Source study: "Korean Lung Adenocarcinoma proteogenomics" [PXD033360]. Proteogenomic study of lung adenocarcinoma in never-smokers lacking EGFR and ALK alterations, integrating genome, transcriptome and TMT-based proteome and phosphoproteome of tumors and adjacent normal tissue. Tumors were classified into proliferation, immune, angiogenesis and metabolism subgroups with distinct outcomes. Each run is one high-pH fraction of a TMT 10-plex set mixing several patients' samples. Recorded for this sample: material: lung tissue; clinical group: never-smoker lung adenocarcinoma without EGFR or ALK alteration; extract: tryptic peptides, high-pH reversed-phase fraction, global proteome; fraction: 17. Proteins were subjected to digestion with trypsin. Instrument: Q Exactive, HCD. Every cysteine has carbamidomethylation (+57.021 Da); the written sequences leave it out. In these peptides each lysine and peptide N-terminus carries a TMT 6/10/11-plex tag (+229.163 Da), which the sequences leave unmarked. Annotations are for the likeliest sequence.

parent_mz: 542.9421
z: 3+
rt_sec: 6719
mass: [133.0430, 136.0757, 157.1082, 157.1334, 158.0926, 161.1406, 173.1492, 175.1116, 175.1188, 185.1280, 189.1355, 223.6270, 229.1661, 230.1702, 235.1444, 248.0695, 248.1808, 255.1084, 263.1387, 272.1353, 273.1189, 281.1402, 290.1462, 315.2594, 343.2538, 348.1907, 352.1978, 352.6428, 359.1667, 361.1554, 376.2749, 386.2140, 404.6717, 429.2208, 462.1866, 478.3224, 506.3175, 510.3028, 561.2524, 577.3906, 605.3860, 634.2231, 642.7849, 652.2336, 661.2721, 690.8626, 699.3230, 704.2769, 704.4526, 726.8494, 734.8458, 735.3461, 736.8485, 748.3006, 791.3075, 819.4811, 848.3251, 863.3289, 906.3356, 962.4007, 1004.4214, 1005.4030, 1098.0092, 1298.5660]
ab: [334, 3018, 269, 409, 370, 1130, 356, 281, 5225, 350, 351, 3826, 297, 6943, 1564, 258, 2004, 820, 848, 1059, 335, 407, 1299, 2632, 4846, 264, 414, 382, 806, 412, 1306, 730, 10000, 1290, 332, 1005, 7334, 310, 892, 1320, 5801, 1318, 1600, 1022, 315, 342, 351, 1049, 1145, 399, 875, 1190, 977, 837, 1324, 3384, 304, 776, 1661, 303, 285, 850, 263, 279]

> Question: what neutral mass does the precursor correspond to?
First m/z − 1.00728, then × 3: 1625.804 Da.

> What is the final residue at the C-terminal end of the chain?
It is arginine (R).

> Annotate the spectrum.
175.1188: y1 +R
290.1462: y2 +D
223.6270: y3(2+) +R
281.1402: y4(2+) +D
361.1554: y5(2+) +C
404.6717: y6(2+) +S
462.1866: y7(2+) +D
561.2524: y9(2+) +VV
642.7849: y10(2+) +Y
343.2538: b1 +I
506.3175: b2 +Y
605.3860: b3 +V
704.4526: b4 +V
819.4811: b5 +D
726.8494: b10(2+)
157.1082: y1-H2O
158.0926: y1-NH3
272.1353: y2-H2O
273.1189: y2-NH3
429.2208: y3-NH3
704.2769: y5-NH3
352.6428: y5-NH3(2+)
791.3075: y6-NH3
906.3356: y7-NH3
1004.4214: y8-H2O
1005.4030: y8-NH3
315.2594: a1
478.3224: a2
577.3906: a3
235.1444: internal YV-CO
248.0695: internal SC
263.1387: internal YV
133.0430: imm. C(cam)
136.0757: imm. Y
230.1702: cleaved tag

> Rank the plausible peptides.
IYVVDSCDRDR [very strong, 99%]

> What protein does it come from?
ADP-ribosylation factor-like protein 1 (ARL1, P40616), residues 89 to 99.

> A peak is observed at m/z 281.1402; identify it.
The annotation at m/z 281.1402 is y4(2+), which stands for the last 4 residues (DRDR), charge 2+.

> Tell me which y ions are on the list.
y1, y2, y3, y4, y5, y6, y7, y9 and y10.

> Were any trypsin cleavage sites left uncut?
1 (after R9).